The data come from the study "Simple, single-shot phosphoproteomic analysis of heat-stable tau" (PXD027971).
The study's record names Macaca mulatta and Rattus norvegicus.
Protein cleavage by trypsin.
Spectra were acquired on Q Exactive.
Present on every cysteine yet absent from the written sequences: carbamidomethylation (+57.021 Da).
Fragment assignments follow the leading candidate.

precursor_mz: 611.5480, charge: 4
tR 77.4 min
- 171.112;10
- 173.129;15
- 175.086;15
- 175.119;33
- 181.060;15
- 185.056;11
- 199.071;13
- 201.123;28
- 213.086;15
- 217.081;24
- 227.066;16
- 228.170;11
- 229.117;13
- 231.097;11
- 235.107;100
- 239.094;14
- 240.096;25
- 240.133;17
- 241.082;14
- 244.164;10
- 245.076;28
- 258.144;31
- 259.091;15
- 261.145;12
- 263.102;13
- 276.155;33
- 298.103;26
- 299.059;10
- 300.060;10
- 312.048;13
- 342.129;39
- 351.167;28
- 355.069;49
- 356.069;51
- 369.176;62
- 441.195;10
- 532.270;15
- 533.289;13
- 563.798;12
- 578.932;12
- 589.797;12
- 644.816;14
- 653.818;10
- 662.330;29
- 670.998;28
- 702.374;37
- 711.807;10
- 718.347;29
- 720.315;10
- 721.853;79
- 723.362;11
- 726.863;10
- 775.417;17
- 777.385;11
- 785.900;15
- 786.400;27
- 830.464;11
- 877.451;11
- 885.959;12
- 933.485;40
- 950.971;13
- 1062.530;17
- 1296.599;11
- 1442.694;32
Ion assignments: 721.853 = y13++, 933.485 = y8+, 276.155 = y2+, 1442.694 = y13+, 258.144 = y2-H2O+, 662.330 = y5+, 245.076 = b2+, 786.400 = y14++ isotope, 298.103 = b3-H2O+, 217.081 = a2+, 1062.530 = y9+, 775.417 = y6+, 227.066 = b2-H2O+, 785.900 = y14++, 644.816 = y11++, 533.289 = y4+, 885.959 = y16++, 777.385 = y14-NH3++, 877.451 = y16-NH3++
Ranked matches:
* EDAVEETVKPGPEEGTLEKEEK (0.99)
Molecular formula: C103H167N25O43; Calculated monoisotopic mass: 2442.1650 Da; Mass error: -0.8 ppm; Explained intensity: 34%; Cleavages seen: 11 of 21; Order not fixed by the main ion series: E1-D2, A3-E6, T7-V8, P10-G11, P12-E13, G15-T16, K19-E20, E21-K22